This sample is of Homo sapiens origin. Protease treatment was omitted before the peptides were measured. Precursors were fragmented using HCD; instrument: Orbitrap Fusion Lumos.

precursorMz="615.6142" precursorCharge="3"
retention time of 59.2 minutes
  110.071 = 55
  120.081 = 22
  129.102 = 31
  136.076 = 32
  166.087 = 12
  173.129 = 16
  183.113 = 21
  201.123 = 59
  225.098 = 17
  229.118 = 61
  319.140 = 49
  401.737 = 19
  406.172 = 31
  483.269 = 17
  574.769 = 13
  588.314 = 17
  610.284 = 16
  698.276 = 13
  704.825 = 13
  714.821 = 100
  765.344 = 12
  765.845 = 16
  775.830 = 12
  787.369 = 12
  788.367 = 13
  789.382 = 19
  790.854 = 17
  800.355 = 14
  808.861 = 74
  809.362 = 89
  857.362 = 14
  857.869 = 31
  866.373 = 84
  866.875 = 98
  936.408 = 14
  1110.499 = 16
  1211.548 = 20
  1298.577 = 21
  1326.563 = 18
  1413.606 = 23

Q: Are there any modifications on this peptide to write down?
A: No reportable modification.

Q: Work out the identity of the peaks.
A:
110.071	imm. H
136.076	imm. Y
201.123	a2
225.098	SH internal
229.118	b2
319.140	y2
406.172	y3
698.276	y5
714.821	y10²⁺
765.344	y11²⁺
765.845	y11²⁺ iso1
808.861	y12²⁺
809.362	y12²⁺ iso1
857.362	y13-H2O²⁺
866.373	y13²⁺
866.875	y13²⁺ iso1

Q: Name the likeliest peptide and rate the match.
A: IDSTPYRQWYESHY (prob. 99%)